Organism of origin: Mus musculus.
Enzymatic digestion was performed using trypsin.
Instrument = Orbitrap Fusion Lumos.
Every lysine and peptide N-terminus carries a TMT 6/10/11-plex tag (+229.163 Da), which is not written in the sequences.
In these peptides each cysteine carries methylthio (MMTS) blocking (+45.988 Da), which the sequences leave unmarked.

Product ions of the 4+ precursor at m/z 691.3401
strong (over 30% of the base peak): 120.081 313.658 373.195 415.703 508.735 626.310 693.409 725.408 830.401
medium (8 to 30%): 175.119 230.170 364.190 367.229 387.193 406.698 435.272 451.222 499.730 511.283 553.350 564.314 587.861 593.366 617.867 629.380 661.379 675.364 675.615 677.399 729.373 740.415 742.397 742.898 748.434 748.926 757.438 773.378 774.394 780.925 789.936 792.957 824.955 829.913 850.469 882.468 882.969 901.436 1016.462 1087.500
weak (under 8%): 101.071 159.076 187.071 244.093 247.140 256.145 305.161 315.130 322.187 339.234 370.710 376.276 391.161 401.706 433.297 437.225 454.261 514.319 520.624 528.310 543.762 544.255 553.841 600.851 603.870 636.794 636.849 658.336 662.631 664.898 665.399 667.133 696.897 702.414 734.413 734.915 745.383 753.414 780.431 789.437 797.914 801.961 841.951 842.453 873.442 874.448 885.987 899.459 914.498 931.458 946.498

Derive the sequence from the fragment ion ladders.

Precursor at m/z 691.3401 and 4+, hence neutral mass 2761.331 Da.

y ladder, read from the C-terminal end, beginning with water plus a proton (19.018):
y1 175.119: +156.101 = R
y2 322.187: +147.068 = F
y3 435.272: +113.085 = L/I
y4 564.314: +129.042 = E
y5 677.399: +113.085 = L/I
y6 748.434: +71.035 = A
The gap from the last y ion to the whole peptide (MH+) is 2013.90, which corresponds to an open gap

Take a proton (1.007) as the start and read the b series from the N-terminus:
b1 367.229: +366.222 = H with the terminal +229.16
b2 454.261: +87.032 = S
b3 511.283: +57.022 = G
b4 626.310: +115.027 = D
b5 773.378: +147.068 = F
b6 830.401: +57.023 = G
b7 901.436: +71.035 = A
b8 1016.462: +115.026 = D
b9 1087.500: +71.038 = A

Joining the ladders at b 1087.500 and y 748.434: 927.41 = an open gap

Reading, N- to C-terminus: HSGDFGADA[927.41]ALELFR (unresolved stretches are given as masses). L is written for L/I.

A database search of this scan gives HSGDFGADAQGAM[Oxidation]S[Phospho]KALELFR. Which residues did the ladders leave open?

Gap 927.41 -> QGAM[Oxidation]S[Phospho]K[TMT6plex] (927.409)
Its calculated mass is 2761.330 Da, and the precursor gives 2761.331.

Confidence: high, 99%
Interpreted peaks: b6^2+ = 415.703; b4 = 626.310; b8^2+ = 508.735; b4^2+ = 313.658; imm. F = 120.081; b6 = 830.401; y11-H3PO4^2+ = 725.408; intact tag = 230.170; b8 = 1016.462; b1 = 367.229; y11^2+ = 774.394; b5^2+ = 387.193; y6 = 748.434; y5 = 677.399; b7^2+ = 451.222; b5 = 773.378; y7^2+ = 553.350; y4 = 564.314; y3 = 435.272; y14-H3PO4^2+ 13C = 882.969; y1 = 175.119; b7 = 901.436; y14-H3PO4^2+ = 882.468; y13-H3PO4^2+ = 824.955; y9-H3PO4^2+ = 661.379; y11-CH4SO^2+ 13C = 742.898; y8-H3PO4^2+ = 587.861; b9 = 1087.500; b6-H2O^2+ = 406.698; y11-CH4SO^2+ = 742.397; y12-NH3^2+ = 829.913; y12-H3PO4^2+ 13C = 789.936; b3 = 511.283; b8-H2O^2+ = 499.730; a7 13C = 874.448; y12-H3PO4^2+ = 789.437; b2 = 454.261; b9^2+ = 544.255; a7 = 873.442; internal-GAD = 244.093; b3^2+ = 256.145; imm. Q = 101.071; y10-H3PO4^2+ = 696.897; internal-AD = 187.071; internal-DFGA = 391.161; y16-H3PO4^2+ = 946.498; a5 = 745.383; internal-AD-CO = 159.076; y2 = 322.187; b3-H2O^2+ = 247.140; y14^2+ = 931.458; y8^2+ = 636.849; y14-CH4SO^2+ = 899.459; a1 = 339.234; internal-DAQ = 315.130; b11^2+ = 636.794; y2-NH3 = 305.161